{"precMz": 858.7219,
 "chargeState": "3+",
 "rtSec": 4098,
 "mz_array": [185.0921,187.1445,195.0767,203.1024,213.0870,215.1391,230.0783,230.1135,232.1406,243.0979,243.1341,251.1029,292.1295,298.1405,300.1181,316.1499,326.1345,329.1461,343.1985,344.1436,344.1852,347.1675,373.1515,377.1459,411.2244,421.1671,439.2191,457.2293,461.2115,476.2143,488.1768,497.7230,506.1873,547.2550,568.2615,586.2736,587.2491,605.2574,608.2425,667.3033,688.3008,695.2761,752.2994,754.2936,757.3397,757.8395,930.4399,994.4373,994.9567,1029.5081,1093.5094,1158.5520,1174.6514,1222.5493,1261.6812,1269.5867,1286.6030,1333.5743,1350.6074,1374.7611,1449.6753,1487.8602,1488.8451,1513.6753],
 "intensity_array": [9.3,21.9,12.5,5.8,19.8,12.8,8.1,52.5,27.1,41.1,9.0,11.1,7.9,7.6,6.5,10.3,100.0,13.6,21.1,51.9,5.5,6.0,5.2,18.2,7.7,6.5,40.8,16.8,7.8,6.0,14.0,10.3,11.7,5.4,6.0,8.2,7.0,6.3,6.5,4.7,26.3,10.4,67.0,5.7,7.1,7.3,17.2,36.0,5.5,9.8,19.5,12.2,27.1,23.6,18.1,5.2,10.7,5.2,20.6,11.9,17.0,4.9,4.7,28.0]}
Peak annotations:
* 232.14 = y2 +GR
* 347.17 = y3 +D
* 461.21 = y4 +N
* 608.24 = y5 +M(+15.99)
* 695.28 = y6 +S
* 752.30 = y7 +G
* 994.44 = y8 +K(+114.04)
* 497.72 = y8²⁺
* 1093.51 = y9 +V
* 547.26 = y9²⁺
* 1222.55 = y10 +E
* 1350.61 = y11 +Q
* 1513.68 = y12 +Y
* 757.34 = y12²⁺
* 243.10 = b2 +(+42.01)-AE
* 344.14 = b3 +T
* 457.23 = b4 +L
* 586.27 = b5 +E
* 688.30 = y7-CH4SO
* 930.44 = y8-CH4SO
* 1029.51 = y9-CH4SO
* 1158.55 = y10-CH4SO
* 1286.60 = y11-CH4SO
* 1333.57 = y11-NH3
* 1449.68 = y12-CH4SO
* 326.13 = b3-H2O
* 439.22 = b4-H2O
* 568.26 = b5-H2O
* 316.15 = a3
* 187.14 = int. TL-CO
* 215.14 = int. TL
* 230.08 = int. ND
* 243.13 = int. LE
* 292.13 = int. YQ
* 329.15 = int. NDV
* 377.15 = int. FND
* 476.21 = int. FNDV
* 506.19 = int. EFND
* 757.84 = y12²⁺ 13C
Rank 1: (+42.01)-AETLEFNDVYQEVK(+114.04)GSM(+15.99)NDGR
Chance of being right: 99%
Matched intensity: 73% | Cleavages seen: 15 of 20 | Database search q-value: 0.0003 | Taxon: Homo sapiens
Further peaks fit a co-eluting peptide: TQILSPNTQDVLIFK, 2+, precursor 858.98. Ions: b2 230.11, b3 343.20, y10 1174.65, y11 1261.68, y12 1374.76

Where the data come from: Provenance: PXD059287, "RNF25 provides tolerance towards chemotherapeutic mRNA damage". The specimen is from Homo sapiens. SILAC HAP1 lysates (RIPA, 500 mM NaCl, sonication) pooled 1:1:1, acetone precipitated, trypsin digested; diGly antibody or TiO2 enrichment, SCX fractionation, StageTips; nanoLC C18 55 cm, DDA top15 HCD on Orbitrap. Recorded for this sample: strain: HAP1; material: cells; dose: 5 µM; time: 4 hours; extract: diGly (ubiquitin remnant) peptide enrichment. Proteins were subjected to digestion with trypsin. Run on Q Exactive Plus, fragmented with HCD.